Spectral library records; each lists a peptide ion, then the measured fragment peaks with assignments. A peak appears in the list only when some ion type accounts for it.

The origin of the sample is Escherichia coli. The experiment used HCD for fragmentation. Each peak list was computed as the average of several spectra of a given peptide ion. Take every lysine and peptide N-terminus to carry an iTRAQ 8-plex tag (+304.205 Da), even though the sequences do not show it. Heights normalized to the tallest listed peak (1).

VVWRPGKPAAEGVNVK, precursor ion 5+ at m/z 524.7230
'690.745': 0.148 "b14 3+"
'652.732': 0.083 "b13 3+"
'647.404': 0.077 "y3-NH3"
'619.707': 0.445 "b12 3+"
'600.699': 0.201 "b11 3+"
'557.685': 0.123 "b10 3+"
'550.392': 0.115 "y2"
'534.006': 0.140 "b9 3+"
'477.975': 0.162 "b7 3+"
'451.319': 1.000 "y1"
'404.281': 0.207 "b1"
'305.211': 0.315 "whole tag"
'102.056': 0.091 "immonium E"
Reliability: 99%

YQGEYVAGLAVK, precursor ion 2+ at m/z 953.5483
'1455.780': 0.145 "b11"
'1438.824': 0.082 "y11"
'1356.712': 0.237 "b10"
'1310.763': 0.117 "y10"
'1285.677': 0.214 "b9"
'1172.590': 0.368 "b8"
'1124.702': 0.100 "y8"
'1115.569': 0.269 "b7"
'1044.533': 0.400 "b6"
'1016.534': 0.072 "a6"
'961.637': 0.094 "y7"
'945.461': 0.514 "b5"
'917.468': 0.140 "a5"
'862.568': 0.254 "y6"
'791.530': 0.234 "y5"
'782.400': 0.449 "b4"
'754.405': 0.097 "a4"
'734.511': 0.069 "y4"
'653.357': 0.145 "b3"
'621.424': 0.297 "y3"
'596.334': 0.394 "b2"
'568.340': 0.086 "a2"
'550.386': 0.286 "y2"
'468.276': 0.771 "b1"
'451.318': 1.000 "y1"
'440.281': 0.257 "a1"
'305.211': 0.390 "whole tag"
'242.151': 0.088 "int AGL"
'136.076': 0.231 "immonium Y"
Reliability: 99%

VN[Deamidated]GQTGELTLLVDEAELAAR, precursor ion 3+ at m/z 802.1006
'1300.730': 0.213 "y12"
'1199.668': 0.173 "y11"
'1187.625': 0.410 "b9-H2O"
'1105.602': 0.196 "b8 isotope"
'1104.598': 0.189 "b8"
'1086.590': 0.577 "y10"
'991.505': 1.000 "b7"
'973.502': 0.900 "y9"
'874.433': 0.772 "y8"
'862.461': 0.301 "b6"
'805.443': 0.233 "b5"
'759.409': 0.515 "y7"
'704.393': 0.386 "b4"
'630.364': 0.400 "y6"
'559.326': 0.192 "y5"
'519.309': 0.443 "b2"
'430.282': 0.359 "y4"
'404.281': 0.896 "b1"
'305.212': 0.484 "whole tag"
'246.158': 0.288 "y2"
'175.121': 0.786 "y1"
'158.094': 0.178 "y1-NH3"
'102.056': 0.567 "immonium E"
'101.072': 0.353 "immonium Q"
Reliability: 99%